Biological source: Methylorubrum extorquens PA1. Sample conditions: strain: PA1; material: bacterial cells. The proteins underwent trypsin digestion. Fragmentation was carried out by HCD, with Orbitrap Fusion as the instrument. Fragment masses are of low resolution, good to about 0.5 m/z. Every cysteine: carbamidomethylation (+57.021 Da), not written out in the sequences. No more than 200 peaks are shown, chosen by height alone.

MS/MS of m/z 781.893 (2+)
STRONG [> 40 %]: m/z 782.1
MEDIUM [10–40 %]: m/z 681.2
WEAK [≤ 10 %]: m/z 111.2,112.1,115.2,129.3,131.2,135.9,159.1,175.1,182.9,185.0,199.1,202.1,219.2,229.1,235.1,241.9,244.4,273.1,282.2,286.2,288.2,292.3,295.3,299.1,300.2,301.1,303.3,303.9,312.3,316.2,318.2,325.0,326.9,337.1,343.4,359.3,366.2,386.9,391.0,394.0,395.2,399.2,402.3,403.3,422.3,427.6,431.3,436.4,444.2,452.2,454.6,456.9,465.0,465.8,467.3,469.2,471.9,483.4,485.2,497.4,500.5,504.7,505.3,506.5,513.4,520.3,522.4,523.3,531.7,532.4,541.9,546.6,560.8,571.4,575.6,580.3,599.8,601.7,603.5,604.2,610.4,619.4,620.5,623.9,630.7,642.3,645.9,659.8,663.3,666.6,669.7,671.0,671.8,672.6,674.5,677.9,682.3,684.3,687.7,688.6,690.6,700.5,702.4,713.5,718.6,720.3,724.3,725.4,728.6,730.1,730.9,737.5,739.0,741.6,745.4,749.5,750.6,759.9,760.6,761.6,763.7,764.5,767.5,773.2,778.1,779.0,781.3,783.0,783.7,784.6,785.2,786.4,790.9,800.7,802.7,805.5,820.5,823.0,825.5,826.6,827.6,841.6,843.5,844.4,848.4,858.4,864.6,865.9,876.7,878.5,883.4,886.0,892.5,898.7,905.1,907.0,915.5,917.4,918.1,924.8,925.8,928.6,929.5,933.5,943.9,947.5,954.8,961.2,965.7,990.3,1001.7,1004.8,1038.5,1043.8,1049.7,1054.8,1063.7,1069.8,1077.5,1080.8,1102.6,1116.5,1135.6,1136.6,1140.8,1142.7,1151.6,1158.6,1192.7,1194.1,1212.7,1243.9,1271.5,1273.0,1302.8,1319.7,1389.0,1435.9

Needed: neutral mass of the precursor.
1561.771 Da; that is (m/z − 1.00728) times 2.

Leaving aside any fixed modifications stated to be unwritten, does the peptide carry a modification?
No modification to report.

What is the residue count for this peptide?
Residue count: 15.

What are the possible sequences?
SDTTDTVGVAGDRIR - 0.99

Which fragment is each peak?
288.2 y2, 422.3 y8 2+, 444.2 y3, 513.4 y10-H2O 2+, 520.3 b5, 522.4 y10 2+, 681.2 y13 2+, 702.4 b7-H2O, 773.2 precursor-H2O 2+, 786.4 y7, 825.5 y8-H2O, 826.6 y8-NH3, 827.6 y8-NH3 isotope, 929.5 b10-H2O, 1158.6 y11